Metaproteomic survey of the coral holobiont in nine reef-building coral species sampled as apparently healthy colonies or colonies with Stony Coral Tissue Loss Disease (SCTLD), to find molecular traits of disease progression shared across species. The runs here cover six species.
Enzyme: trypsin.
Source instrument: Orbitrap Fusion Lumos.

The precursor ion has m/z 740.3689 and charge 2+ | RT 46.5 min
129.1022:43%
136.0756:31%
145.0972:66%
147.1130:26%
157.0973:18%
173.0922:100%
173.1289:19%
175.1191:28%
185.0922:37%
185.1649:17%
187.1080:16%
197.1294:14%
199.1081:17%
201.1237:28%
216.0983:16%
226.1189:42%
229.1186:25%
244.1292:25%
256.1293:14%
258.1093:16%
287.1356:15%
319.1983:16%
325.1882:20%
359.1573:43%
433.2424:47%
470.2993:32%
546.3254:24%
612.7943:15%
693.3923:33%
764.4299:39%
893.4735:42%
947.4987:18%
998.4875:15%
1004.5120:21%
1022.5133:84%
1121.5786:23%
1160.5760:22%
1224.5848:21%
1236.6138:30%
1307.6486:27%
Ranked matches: {"TAAN[Deamidated]VEEAFINTAK": "99%"}
PTMs: deamidation on N4 | Molecular formula: C64H102N16O24 | Calculated monoisotopic mass: 1478.7253 Da | Precursor error: -1.4 ppm | Explained intensity: 70% | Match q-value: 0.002 | Order not fixed by the main ion series: T1-A2, T12-A13
Peak assignments: y1-H2O = 129.10; a2 = 145.10; y1 = 147.11; b2 = 173.09; y2-NH3 = 201.12; internal NT = 216.10; b3-H2O = 226.12; internal VE = 229.12; b3 = 244.13; internal AAN[Deamidated] = 258.11; internal NTA = 287.14; y3 = 319.20; b4 = 359.16; y4 = 433.24; y5 = 546.33; y6 = 693.39; y7 = 764.43; y8 = 893.47; y9-H2O = 1004.51; y9 = 1022.51; y10 = 1121.58; y11 = 1236.61; y12 = 1307.65